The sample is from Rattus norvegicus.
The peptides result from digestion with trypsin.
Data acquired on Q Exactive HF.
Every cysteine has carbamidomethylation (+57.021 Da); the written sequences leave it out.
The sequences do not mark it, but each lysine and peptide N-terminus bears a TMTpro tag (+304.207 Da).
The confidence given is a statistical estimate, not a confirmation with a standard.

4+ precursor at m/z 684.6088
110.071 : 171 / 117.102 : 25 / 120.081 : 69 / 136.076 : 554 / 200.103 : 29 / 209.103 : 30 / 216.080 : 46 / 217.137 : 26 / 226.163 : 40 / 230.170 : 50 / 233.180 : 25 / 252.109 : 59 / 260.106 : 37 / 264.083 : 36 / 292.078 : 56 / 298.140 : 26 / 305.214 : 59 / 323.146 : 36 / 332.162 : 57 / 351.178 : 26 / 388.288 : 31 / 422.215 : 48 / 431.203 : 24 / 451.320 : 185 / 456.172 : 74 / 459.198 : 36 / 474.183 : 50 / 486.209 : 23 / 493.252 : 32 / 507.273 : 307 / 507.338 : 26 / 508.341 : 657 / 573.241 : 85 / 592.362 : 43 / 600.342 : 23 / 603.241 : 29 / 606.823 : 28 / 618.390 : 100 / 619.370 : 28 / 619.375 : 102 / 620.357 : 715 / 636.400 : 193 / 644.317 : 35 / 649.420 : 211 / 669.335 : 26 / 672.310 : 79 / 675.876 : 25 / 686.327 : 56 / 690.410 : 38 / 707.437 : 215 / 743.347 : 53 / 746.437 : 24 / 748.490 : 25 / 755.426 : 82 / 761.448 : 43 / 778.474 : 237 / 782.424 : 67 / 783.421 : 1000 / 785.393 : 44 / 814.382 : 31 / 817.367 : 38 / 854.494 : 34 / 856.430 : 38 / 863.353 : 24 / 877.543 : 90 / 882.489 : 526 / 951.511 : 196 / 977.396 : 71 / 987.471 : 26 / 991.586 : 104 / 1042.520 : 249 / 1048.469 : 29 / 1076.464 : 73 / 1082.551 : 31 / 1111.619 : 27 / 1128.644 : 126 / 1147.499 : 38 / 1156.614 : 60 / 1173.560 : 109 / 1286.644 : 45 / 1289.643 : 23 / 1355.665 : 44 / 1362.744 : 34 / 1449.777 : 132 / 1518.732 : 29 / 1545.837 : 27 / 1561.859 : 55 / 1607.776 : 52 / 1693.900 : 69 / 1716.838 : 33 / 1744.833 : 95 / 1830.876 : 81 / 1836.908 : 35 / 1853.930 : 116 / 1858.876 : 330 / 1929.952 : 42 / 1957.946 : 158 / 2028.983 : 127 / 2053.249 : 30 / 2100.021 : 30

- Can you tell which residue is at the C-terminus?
  K, lysine.

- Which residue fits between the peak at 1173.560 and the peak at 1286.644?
  The gap amounts to 113.084; the matching residue is leucine or isoleucine (L/I) at residue mass 113.084.

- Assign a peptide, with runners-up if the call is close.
  1) SDIYVCMISYAHNVAAQGK | 99%

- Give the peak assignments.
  {"110.071": "Imm-H", "136.076": "Imm-Y", "200.103": "int. AQ", "209.103": "int. AH", "226.163": "y1(2+)", "252.109": "int. HN", "260.106": "int. VC", "264.083": "int. CM-CO", "292.078": "int. CM", "305.214": "cleaved tag", "323.146": "int. AHN", "332.162": "int. MIS", "351.178": "int. HNV", "422.215": "int. AHNV", "451.320": "y1", "459.198": "int. SYAH", "486.209": "int. YAHN", "507.273": "b2", "508.341": "y2", "592.362": "a3", "600.342": "y9(2+)", "618.390": "y3-H2O", "619.375": "y3-NH3", "620.357": "b3", "636.400": "y3", "690.410": "y4-NH3", "707.437": "y4", "755.426": "a4", "761.448": "y5-NH3", "778.474": "y5", "783.421": "b4", "854.494": "a5", "877.543": "y6", "882.489": "b5", "991.586": "y7", "1042.520": "b6", "1111.619": "y8-NH3", "1128.644": "y8", "1173.560": "b7", "1286.644": "b8", "1355.665": "b9-H2O", "1362.744": "y10", "1449.777": "y11", "1518.732": "b10-H2O", "1545.837": "y12-NH3", "1607.776": "b11", "1693.900": "y13", "1716.838": "a12", "1744.833": "b12", "1830.876": "a13", "1836.908": "y14-NH3", "1853.930": "y14", "1858.876": "b13", "1929.952": "a14", "1957.946": "b14", "2028.983": "b15", "2100.021": "b16"}